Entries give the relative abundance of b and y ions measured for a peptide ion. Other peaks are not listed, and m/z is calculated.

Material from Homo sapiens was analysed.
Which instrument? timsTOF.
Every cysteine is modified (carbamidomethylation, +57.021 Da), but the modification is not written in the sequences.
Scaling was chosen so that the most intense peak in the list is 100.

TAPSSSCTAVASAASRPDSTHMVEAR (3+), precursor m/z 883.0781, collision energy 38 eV
#1 693.333:100.0 y12++
#2 728.852:59.9 y13++
#3 1058.997:51.1 y20++
#4 1102.513:98.5 y21++
#5 1189.545:32.1 y23++
#6 1191.531:61.3 b13
#7 1238.071:88.3 y24++

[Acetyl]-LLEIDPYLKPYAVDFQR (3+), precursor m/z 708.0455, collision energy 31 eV
#1 269.186:67.7 b2
#2 398.229:72.6 b3
#3 498.251:46.8 y8++
#4 511.313:27.4 b4
#5 565.273:66.1 y4
#6 626.340:52.4 b5
#7 735.378:29.0 y6
#8 748.898:100.0 y12++
#9 806.412:46.0 y13++
#10 862.954:80.7 y14++
#11 898.442:38.7 y7
#12 927.475:78.2 y15++
#13 984.017:23.4 y16++
#14 995.495:79.1 y8
#15 999.540:24.2 b8

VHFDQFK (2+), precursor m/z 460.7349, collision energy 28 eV
#1 237.135:83.1 b2
#2 294.181:54.4 y2
#3 384.203:45.1 b3
#4 422.240:39.2 y3
#5 499.230:58.6 b4
#6 537.267:40.5 y4
#7 627.289:33.3 b5
#8 684.335:100.0 y5
#9 774.357:27.4 b6
#10 821.394:30.4 y6

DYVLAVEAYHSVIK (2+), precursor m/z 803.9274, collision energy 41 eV
#1 260.197:19.0 y2
#2 279.098:45.9 b2
#3 378.166:100.0 b3
#4 446.297:38.1 y4
#5 491.250:46.3 b4
#6 562.287:16.3 b5
#7 661.356:25.5 b6
#8 746.420:32.3 y6
#9 817.457:16.3 y7
#10 861.435:21.1 b8
#11 946.499:97.6 y8
#12 1045.568:16.0 y9
#13 1116.605:15.6 y10
#14 1229.689:16.3 y11
#15 1248.589:23.8 b11

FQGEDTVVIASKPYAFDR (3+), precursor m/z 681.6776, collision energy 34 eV
#1 276.134:36.7 b2
#2 333.156:12.8 b3
#3 577.225:16.5 b5
#4 584.311:34.7 y10++
#5 633.846:34.7 y11++
#6 671.315:19.9 y5
#7 683.380:35.4 y12++
#8 733.904:51.5 y13++
#9 768.367:30.3 y6
#10 768.391:10.1 b14++
#11 791.417:56.9 y14++
#12 876.410:24.9 b8
#13 884.449:100.0 y16++
#14 896.462:18.2 y7
#15 948.479:39.1 y17++
#16 983.495:32.7 y8
#17 989.494:18.5 b9
#18 1054.532:21.5 y9
#19 1167.616:16.5 y10
#20 1266.684:36.4 y11
#21 1275.658:19.5 b12

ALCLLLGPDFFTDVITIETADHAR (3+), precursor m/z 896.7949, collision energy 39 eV
#1 345.159:32.2 b3
#2 458.243:100.0 b4
#3 498.242:14.3 y4
#4 569.279:33.0 y5
#5 571.327:82.0 b5
#6 670.327:28.9 y6
#7 684.411:42.1 b6
#8 721.368:26.4 y13++
#9 741.433:26.7 b7
#10 794.902:61.5 y14++
#11 799.369:30.4 y7
#12 868.436:24.9 y15++
#13 912.453:18.3 y8
#14 974.476:41.4 y17++
#15 1002.987:80.2 y18++
#16 1013.501:12.1 y9
#17 1059.529:86.1 y19++
#18 1116.071:64.1 y20++
#19 1126.585:30.8 y10
#20 1172.613:38.1 y21++
#21 1225.654:24.5 y11
#22 1588.797:15.7 y14
#23 1675.876:16.8 b15